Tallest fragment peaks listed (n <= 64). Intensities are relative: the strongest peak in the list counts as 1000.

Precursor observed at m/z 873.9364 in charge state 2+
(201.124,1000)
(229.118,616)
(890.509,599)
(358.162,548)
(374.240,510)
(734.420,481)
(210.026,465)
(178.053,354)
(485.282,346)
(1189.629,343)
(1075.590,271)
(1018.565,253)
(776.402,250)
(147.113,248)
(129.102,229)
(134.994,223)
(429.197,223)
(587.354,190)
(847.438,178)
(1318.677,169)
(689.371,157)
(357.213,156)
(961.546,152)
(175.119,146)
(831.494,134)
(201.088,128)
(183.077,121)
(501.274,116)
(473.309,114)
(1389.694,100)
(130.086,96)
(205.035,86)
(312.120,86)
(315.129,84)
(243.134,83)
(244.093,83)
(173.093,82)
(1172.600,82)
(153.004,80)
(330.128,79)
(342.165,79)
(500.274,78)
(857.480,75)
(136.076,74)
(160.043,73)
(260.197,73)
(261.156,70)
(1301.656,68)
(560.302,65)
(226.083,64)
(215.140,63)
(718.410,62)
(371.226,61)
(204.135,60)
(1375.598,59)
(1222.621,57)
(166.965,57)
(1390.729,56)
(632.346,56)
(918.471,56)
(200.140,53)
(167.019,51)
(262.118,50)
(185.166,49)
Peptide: DIEAENGGAGVFNVNLK [secure, 99%]
Chemical formula: C75H119N21O27
Theoretical neutral mass: 1745.8584 Da
Precursor error: -0.1 ppm
Share of listed intensity explained: 67%
Backbone bonds with an ion: 14 of 16
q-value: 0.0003
Taxon: Saccharomyces cerevisiae
Observed mass: 1745.858 Da
Residues whose order the peaks leave open: D1-I2, G10-V11
Labelled peaks: 201.124 [a2], 229.118 [b2], 890.509 [y8], 358.162 [b3], 374.240 [y3], 734.420 [y6], 1189.629 [y12], 1075.590 [y11], 1018.565 [y10], 147.113 [y1], 129.102 [y1-18], 429.197 [b4], 587.354 [y5], 1318.677 [y13], 357.213 [y3-17], 961.546 [y9], 201.088 [int. EA], 183.077 [int. EA-18], 501.274 [y10-17^2+], 473.309 [y4], 130.086 [y1-17], 312.120 [int. EAE-18], 315.129 [int. AEN], 243.134 [int. IE], 244.093 [int. EN], 173.093 [int. EA-28], 1172.600 [y12-17], 330.128 [int. EAE], 260.197 [y2], 1301.656 [y13-17], 226.083 [int. EN-18], 215.140 [int. IE-28], 262.118 [int. FN]

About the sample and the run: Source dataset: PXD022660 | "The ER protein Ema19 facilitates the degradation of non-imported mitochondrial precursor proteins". Organisms in this study: Chlamydomonas reinhardtii and Saccharomyces cerevisiae. The digestion used trypsin. Note that the instrument was Q Exactive HF. Fragment peaks have been charge-reduced to 1+ wherever their charge could be determined.